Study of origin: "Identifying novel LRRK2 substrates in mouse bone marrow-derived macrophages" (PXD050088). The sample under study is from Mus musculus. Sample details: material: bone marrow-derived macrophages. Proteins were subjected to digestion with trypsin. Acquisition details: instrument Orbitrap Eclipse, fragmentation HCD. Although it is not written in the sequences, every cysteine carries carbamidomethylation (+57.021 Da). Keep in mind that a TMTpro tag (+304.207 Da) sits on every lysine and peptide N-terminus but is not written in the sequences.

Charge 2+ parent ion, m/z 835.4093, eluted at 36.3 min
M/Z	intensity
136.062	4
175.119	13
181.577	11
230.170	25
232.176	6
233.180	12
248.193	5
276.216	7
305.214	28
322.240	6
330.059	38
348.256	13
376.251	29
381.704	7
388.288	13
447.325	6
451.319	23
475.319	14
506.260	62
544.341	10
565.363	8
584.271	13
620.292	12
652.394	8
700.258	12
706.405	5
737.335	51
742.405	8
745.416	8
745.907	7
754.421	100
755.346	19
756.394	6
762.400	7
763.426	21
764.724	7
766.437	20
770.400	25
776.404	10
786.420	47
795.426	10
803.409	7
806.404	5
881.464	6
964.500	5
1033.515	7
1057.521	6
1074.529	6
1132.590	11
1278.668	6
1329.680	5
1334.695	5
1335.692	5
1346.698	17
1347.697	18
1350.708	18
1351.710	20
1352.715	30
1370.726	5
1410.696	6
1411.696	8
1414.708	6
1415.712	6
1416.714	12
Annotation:
  451.319 y1 +K
  565.363 y2 +N
  652.394 y3 +S
  766.437 y4 +N
  881.464 y5 +D
  376.251 b1 +A
  475.319 b2 +V
  964.500 y6-CH4SO
  544.341 b3-H3PO4
  806.404 b5-H3PO4
  348.256 a1
  447.325 a2
  786.420 parent-H3PO4 2+
  803.409 parent-CH4SO 2+
  305.214 cleaved tag
Call: AVS(ph)M(ox)DNSNK
Estimated probability: 99%
Mods: phosphorylation on S3 and oxidation on M4
Elemental formula: C53[13C]14H115N14[15N]4O26PS
Matched intensity: 24%
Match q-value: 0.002
Source protein: Forkhead box protein O3 (Foxo3, Q9WVH4)
Residues: 250-258
Order taken from the database: S3-M4